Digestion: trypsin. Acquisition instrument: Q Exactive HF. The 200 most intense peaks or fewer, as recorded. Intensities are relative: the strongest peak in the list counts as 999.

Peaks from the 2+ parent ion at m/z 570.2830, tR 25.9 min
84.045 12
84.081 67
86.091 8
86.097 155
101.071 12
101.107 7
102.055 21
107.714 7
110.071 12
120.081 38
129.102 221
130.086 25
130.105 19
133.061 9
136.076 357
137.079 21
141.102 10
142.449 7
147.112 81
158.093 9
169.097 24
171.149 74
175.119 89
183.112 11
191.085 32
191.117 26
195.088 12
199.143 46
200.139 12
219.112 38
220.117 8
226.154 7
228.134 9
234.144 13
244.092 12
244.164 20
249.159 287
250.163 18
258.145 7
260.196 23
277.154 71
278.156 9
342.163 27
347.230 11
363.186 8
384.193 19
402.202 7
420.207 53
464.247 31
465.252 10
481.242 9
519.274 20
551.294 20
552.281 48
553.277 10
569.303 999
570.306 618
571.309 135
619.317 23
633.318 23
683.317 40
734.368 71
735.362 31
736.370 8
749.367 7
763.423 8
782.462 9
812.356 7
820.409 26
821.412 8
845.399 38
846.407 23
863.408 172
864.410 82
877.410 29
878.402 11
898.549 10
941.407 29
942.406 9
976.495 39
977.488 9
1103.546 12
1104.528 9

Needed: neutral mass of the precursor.
M = (m/z − 1.00728) × 2 = 1138.551 Da.

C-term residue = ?
Lysine, written K.

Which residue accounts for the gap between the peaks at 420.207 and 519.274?
The residue matching the gap of 99.067 is valine (V), residue mass 99.068.

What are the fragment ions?
y1 = 147.112 | y3 = 363.186 | y4 = 420.207 | y5 = 519.274 | y6 = 633.318 | y7 = 734.368 | y8 = 863.408 | y9 = 976.495 | b2 = 277.154 | y1-H2O = 129.102 | y1-NH3 = 130.086 | y2-H2O = 258.145 | y8-H2O = 845.399 | a2 = 249.159 | immonium E-H2O = 84.045 | immonium K-NH3 = 84.081 | immonium L/I = 86.097 | immonium K = 101.107 | immonium E = 102.055 | immonium Y = 136.076 | y1-H2O iso1 = 130.105 | immonium Y iso1 = 137.079 | a2 iso1 = 250.163 | b2 iso1 = 278.156 | y8-H2O iso1 = 846.407 | y8 iso1 = 864.410

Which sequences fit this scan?
  YLETNVGSEK [0.99]

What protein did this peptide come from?
Aminopeptidase (A0A7M7QKC8), residues 848 to 857 (other genes whose proteins hold it: 1).

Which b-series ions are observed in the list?
b2.

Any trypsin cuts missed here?
No.